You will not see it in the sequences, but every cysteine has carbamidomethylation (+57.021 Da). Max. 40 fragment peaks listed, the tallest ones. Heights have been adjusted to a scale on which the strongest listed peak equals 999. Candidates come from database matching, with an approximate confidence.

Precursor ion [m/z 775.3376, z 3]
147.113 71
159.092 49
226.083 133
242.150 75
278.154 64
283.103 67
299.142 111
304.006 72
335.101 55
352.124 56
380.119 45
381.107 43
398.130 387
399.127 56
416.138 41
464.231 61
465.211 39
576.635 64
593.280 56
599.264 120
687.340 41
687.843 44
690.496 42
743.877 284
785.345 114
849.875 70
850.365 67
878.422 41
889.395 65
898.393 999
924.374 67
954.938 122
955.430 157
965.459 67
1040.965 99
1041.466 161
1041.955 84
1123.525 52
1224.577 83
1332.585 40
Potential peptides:
1. ENGDLPESSRDSLSEDEWMK - very strong, 99%
Modifications: none
Molecular formula: C95H146N26O40S
Theoretical neutral mass: 2322.9910 Da
Share of listed intensity explained: 60%
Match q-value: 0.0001
Order not fixed by the main ion series: E1-N2, G3-D4, S8-L13, S14-D16
Peaks accounted for: y1 (147.113) | W immonium (159.092) | b2-H2O (226.083) | y2 (278.154) | b3-H2O (283.103) | b4-H2O (398.130) | b4 (416.138) | y3 (464.231) | y4 (593.280) | y13++ (785.345) | y14++ (849.875) | y15-H2O++ (889.395) | y15++ (898.393) | y7 (924.374) | y16++ (954.938) | y18++ (1040.965) | y18++ isotope (1041.466)

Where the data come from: Organism of origin: Bos taurus. The sample: material: hypothalamic arcuate nucleus. For digestion, trypsin was used. MS/MS on Q Exactive HF, fragmentation by HCD.